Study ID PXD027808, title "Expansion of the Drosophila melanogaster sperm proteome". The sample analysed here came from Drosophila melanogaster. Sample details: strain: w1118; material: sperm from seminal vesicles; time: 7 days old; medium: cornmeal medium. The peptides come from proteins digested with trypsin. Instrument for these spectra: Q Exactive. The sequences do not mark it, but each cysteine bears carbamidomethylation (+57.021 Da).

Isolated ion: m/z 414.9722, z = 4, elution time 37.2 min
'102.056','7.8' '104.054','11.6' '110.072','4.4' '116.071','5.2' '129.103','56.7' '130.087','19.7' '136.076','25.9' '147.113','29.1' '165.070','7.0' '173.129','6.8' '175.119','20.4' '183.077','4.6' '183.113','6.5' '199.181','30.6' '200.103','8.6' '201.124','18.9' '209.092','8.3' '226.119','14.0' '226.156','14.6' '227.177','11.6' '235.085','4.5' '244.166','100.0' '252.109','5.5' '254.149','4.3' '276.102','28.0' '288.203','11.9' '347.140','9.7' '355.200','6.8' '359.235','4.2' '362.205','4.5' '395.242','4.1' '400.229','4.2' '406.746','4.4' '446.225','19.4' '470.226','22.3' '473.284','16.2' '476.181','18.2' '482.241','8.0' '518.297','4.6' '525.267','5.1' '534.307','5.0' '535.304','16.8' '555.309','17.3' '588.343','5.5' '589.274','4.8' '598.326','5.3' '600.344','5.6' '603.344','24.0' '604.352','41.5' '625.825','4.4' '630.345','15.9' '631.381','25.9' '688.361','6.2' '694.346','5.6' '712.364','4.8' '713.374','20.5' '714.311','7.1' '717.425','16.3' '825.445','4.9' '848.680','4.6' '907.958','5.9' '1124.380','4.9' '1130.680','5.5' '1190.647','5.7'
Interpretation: M(+15.99)QAELLNKPEKDPK - confident
Modified residues: oxidation on M1 | Formula: C71H121N19O24S | Error: +2.7 ppm | Share of listed intensity explained: 39% | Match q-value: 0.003 | Precursor neutral mass: 1655.860 Da | Residues the ladder does not order: M1-Q2, L5-D12
Peaks accounted for: 244.166 is y2; 129.103 is y1-H2O; 147.113 is y1; 276.102 is b2; 470.226 is int. PEKD; 130.087 is y1-NH3; 476.181 is b4; 226.156 is y2-H2O; 104.054 is immonium M; 347.140 is b3; 102.056 is immonium E; 355.200 is int. KPE; 598.326 is y5-H2O; 525.267 is b5-CH4SO